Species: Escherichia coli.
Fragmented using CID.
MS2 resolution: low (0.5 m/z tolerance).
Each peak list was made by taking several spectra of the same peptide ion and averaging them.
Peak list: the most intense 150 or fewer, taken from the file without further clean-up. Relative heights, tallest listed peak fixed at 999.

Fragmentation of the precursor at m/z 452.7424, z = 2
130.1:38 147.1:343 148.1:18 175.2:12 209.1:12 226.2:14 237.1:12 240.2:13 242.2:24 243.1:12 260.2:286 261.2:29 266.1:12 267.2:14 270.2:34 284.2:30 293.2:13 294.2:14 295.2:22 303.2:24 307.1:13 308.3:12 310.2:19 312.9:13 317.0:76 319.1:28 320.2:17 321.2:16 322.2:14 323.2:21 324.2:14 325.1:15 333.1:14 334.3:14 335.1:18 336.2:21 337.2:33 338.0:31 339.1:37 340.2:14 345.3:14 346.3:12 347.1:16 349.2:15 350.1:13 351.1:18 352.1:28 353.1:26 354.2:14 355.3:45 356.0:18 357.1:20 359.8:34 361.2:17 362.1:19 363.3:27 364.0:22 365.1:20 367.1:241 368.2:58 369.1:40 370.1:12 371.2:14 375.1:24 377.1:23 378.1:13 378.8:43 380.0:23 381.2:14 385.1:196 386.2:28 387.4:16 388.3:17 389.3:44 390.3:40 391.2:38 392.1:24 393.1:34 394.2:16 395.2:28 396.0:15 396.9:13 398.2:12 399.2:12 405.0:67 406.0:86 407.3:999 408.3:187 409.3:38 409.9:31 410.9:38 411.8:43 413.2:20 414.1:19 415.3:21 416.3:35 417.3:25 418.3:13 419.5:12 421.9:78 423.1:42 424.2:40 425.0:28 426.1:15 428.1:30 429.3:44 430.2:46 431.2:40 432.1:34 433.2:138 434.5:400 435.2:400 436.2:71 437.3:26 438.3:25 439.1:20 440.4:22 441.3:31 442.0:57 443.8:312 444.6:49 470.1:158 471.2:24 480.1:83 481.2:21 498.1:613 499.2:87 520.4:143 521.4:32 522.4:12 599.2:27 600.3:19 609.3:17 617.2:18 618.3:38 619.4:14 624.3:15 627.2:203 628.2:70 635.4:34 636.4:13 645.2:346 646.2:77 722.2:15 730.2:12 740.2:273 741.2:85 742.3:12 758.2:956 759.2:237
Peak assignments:
mz,ion
147.1,y1
260.2,y2
407.3,y3
520.4,y4
635.4,y5
270.2,b3
385.1,b4
498.1,b5
645.2,b6
758.2,b7
367.1,b4-H2O
480.1,b5-H2O
627.2,b6-H2O
740.2,b7-H2O
443.8,precursor-H2O^2+
368.2,b4-H2O isotope
386.2,b4 isotope
408.3,y3 isotope
481.2,b5-H2O isotope
499.2,b5 isotope
521.4,y4 isotope
628.2,b6-H2O isotope
636.4,y5 isotope
646.2,b6 isotope
741.2,b7-H2O isotope
759.2,b7 isotope
Potential peptides:
1. E(pyro)GTDLFLK [99%]
Mods: cyclisation to pyroglutamate on E1 | Elemental formula: C42H65N9O13 | Share of listed intensity explained: 59% | From protein: Small ribosomal subunit protein uS4 (rpsD, P0A7V8) | Location: 15-22 | Protein's organism: Escherichia coli | Order taken from the database: E1-T3